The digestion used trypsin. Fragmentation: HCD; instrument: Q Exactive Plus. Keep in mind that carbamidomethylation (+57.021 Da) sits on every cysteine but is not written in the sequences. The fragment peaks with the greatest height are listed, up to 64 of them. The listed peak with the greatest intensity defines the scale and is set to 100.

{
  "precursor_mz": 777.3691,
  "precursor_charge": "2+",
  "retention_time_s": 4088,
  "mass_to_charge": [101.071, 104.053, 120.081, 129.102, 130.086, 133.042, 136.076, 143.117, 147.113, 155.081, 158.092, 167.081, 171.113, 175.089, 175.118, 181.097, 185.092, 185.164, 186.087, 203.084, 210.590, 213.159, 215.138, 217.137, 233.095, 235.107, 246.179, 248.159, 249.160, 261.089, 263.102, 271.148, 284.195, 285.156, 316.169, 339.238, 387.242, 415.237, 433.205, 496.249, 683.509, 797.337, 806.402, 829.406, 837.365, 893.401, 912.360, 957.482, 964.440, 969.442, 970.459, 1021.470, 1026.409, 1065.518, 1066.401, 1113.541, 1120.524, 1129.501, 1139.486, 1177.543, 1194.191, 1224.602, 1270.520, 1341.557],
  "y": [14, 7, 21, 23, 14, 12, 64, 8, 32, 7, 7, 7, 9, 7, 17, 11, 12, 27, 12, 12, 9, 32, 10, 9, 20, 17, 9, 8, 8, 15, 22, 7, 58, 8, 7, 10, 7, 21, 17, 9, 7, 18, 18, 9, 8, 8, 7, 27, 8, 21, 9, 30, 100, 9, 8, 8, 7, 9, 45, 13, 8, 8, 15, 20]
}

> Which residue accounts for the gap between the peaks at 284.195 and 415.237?
The residue matching the gap of 131.042 is methionine (M), residue mass 131.040.

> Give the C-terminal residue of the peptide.
R (arginine).

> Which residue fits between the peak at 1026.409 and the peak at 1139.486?
The gap is 113.077, which matches leucine or isoleucine (L/I), residue mass 113.084.

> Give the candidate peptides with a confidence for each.
VLAMIGGDGEDSYAR [0.99]

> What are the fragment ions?
  1026.409 y10
  136.076 immonium Y
  284.195 b3
  1139.486 y11
  213.159 b2
  185.164 a2
  415.237 b4
  1341.557 y13
  797.337 y7
  235.107 int(YA)
  175.118 y1
  1270.520 y12
  203.084 int(AM)
  171.113 int(IG)
  496.249 y4
  143.117 int(IG-CO)
  387.242 a4
  316.169 int(LAM)
  175.089 int(AM-CO)
  912.360 y8
  104.053 immonium M
  158.092 y1-NH3

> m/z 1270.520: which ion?
The m/z 1270.520 peak is y12, meaning the last 12 residues (MIGGDGEDSYAR), charge 1+.

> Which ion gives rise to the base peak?
It is y10 at m/z 1026.409: the last 10 residues (GGDGEDSYAR), charge 1+.

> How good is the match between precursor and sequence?
Error +2.9 ppm vs. calculated m/z 777.3669.

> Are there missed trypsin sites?
There are none.